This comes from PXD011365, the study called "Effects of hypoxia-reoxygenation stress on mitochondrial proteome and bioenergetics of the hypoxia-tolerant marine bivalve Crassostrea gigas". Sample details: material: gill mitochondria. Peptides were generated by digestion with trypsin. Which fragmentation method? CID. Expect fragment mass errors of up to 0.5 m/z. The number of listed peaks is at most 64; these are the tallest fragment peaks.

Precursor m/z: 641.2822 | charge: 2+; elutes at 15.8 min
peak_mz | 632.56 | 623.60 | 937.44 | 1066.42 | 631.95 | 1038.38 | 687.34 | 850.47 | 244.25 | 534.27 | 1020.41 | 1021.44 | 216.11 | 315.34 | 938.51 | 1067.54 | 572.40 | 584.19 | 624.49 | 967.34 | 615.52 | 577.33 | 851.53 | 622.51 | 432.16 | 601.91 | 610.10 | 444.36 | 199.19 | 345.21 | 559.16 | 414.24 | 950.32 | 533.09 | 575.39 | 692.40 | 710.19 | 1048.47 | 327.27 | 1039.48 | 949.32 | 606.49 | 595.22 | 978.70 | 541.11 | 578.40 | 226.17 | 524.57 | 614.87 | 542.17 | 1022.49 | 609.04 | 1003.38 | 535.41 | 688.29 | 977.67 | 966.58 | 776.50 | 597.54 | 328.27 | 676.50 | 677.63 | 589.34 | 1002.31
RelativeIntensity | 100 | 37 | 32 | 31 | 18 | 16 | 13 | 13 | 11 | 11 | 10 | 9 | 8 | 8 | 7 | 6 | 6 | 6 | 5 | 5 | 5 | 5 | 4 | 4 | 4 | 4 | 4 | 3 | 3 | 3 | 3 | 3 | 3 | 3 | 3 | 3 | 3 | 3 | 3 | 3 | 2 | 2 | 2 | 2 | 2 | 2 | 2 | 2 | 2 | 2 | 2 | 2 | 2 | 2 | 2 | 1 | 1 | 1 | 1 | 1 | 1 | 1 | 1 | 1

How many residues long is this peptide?
11 residues.

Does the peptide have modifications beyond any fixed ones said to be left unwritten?
None.

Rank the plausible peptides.
1. NTESYDQEAPK	99%

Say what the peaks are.
632.56 prec-18^2, 937.44 y8, 1066.42 y9, 1038.38 b9, 687.34 y6, 850.47 y7, 244.25 y2, 1020.41 b9-18, 216.11 b2, 315.34 y3, 938.51 y8 isotope, 1067.54 y9 isotope, 572.40 y5, 967.34 b8, 577.33 b5-18, 851.53 y7 isotope, 432.16 b4, 444.36 y4, 199.19 b2-17, 345.21 b3, 414.24 b4-18, 950.32 b8-17, 692.40 b6-18, 710.19 b6, 1048.47 y9-18, 327.27 b3-18, 1039.48 b9 isotope, 949.32 b8-18, 595.22 b5, 578.40 b5-18 isotope, 688.29 y6 isotope

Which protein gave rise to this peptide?
Methyltransferase domain-containing protein (CGI_10009356, K1QCG1), residues 25 to 35 (other genes whose proteins hold it: 1).

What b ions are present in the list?
b2, b3, b4, b5, b6, b8 and b9.

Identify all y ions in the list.
y2, y3, y4, y5, y6, y7, y8 and y9.